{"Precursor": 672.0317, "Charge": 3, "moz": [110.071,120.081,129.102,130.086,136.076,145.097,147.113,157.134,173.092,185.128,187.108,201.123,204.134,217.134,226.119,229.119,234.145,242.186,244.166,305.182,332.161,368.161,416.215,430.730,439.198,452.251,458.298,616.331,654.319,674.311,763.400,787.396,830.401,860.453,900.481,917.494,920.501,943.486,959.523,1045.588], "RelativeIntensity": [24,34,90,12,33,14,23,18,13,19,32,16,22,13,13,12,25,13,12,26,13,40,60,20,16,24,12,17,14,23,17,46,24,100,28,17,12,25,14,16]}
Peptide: no peptide assigned
Observed mass: 2013.073 Da

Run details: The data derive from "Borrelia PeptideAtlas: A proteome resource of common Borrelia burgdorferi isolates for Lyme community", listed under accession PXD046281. Derived from Borreliella burgdorferi. Experimental condition: run type: fraction series; strain: B31-5A4; extract: total proteome, high pH reversed-phase fractionation; fraction: fraction 7.